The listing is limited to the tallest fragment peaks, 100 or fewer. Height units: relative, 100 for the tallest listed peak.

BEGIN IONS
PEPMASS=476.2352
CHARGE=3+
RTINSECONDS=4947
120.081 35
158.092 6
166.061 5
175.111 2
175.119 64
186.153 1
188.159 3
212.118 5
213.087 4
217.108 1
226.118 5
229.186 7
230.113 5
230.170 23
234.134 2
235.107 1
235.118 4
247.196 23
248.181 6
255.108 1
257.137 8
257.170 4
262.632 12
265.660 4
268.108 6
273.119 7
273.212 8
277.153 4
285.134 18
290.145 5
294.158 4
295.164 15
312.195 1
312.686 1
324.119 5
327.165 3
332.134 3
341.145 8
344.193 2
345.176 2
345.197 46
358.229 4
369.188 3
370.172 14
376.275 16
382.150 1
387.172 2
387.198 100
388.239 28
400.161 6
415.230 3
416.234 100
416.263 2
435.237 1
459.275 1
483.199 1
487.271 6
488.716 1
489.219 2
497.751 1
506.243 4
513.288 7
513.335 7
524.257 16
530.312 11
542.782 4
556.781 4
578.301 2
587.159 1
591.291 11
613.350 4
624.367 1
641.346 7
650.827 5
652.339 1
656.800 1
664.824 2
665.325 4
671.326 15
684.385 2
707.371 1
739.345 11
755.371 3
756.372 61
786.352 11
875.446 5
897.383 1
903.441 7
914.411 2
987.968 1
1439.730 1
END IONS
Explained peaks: 175.119 y1+ +R | 290.145 y2+ +D | 387.198 y3+ +P | 524.257 y4+ +H | 262.632 y4++ | 671.326 y5+ +F | 786.352 y6+ +D | 914.411 y7+ +Q | 345.197 b1+ +[+229.1629]-D | 416.234 b2+ +A | 513.288 b3+ +P | 641.346 b4+ +Q | 756.372 b5+ +D | 903.441 b6+ +F | 158.092 y1-NH3+ | 273.119 y2-NH3+ | 369.188 y3-H2O+ | 370.172 y3-NH3+ | 506.243 y4-H2O+ | 897.383 y7-NH3+ | 739.345 b5-NH3+ | 388.239 a2+ | 613.350 a4+ | 875.446 a6+ | 213.087 int(PD) | 226.118 int(PQ) | 235.118 int(HP) | 257.137 int(FH-CO) | 285.134 int(FH) | 341.145 int(PQD) | 400.161 int(DFH) | 120.081 imm. F | 230.170 intact tag
Possible sequences:
#1 [+229.1629]-DAPQDFHPDR (0.99)
Modified residues: a TMT 6/10/11-plex tag on the N-terminus
Chemical formula: C59[13C]4H92N17[15N]O20
Mass error: -0.1 ppm
Explained intensity: 74%
Backbone bonds with an ion: 9 of 9
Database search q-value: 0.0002
Taxon: Homo sapiens
Neutral mass: 1425.684 Da
Order not shown by the fragments: none

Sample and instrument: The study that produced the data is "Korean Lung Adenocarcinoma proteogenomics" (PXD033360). Organism: Homo sapiens. Experimental condition: material: lung tissue; clinical group: never-smoker lung adenocarcinoma without EGFR or ALK alteration; extract: tryptic peptides, high-pH reversed-phase fraction, global proteome; fraction: 3. The protease used was trypsin. The peptide ions were fragmented by HCD; the mass spectrometer was Q Exactive.